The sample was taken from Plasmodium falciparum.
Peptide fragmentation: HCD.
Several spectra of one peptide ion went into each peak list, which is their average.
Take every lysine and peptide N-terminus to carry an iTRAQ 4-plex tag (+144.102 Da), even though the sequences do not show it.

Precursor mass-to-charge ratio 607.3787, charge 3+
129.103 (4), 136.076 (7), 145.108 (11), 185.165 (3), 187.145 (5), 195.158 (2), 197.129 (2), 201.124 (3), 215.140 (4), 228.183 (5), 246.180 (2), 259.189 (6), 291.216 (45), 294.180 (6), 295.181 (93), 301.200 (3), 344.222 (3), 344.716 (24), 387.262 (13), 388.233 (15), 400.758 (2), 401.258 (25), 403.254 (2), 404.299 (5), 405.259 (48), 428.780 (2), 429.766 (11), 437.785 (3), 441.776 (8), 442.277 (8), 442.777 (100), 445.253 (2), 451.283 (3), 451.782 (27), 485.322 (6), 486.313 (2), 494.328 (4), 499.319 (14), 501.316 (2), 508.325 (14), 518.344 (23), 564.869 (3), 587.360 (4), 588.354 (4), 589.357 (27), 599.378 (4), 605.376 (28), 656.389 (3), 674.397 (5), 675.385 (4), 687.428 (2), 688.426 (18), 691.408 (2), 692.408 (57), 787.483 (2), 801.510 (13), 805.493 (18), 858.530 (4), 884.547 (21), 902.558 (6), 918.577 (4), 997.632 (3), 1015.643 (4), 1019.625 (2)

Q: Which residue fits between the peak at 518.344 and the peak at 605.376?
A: The gap equals 87.032 and corresponds to serine (S), which has a residue mass of 87.032.

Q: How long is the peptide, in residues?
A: 13 residues.

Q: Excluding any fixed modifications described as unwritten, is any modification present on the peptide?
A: Negative.

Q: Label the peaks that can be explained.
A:
  291.22 y1 +K
  405.26 y2 +N
  518.34 y3 +I
  605.38 y4 +S
  692.41 y5 +S
  805.49 y6 +L
  403.25 y6++
  918.58 y7 +L
  1019.63 y8 +T
  589.36 b3 +KGD
  295.18 b3++
  688.43 b4 +V
  344.72 b4++
  801.51 b5 +L
  401.26 b5++
  902.56 b6 +T
  451.78 b6++
  1015.64 b7 +L
  508.33 b7++
  564.87 b8++ +L
  388.23 y2-NH3
  501.32 y3-NH3
  587.36 y4-H2O
  588.35 y4-NH3
  674.40 y5-H2O
  675.39 y5-NH3
  787.48 y6-H2O
  451.28 y7-NH3++
  884.55 b6-H2O
  442.78 b6-H2O++
  997.63 b7-H2O
  499.32 b7-H2O++
  599.38 b9-H2O++
  187.15 internal LT-CO
  197.13 internal LT-H2O
  201.12 internal LS
  215.14 internal LT
  145.11 cleaved tag

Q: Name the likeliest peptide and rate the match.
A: KGDVLTLLSSINK (99%)

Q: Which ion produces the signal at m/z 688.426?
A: The signal at m/z 688.426 corresponds to b4, namely the first 4 residues (KGDV), charge 1+.

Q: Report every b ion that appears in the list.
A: b3, b4, b5, b6, b7 and b8.

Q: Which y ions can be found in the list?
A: y1, y2, y3, y4, y5, y6, y7 and y8.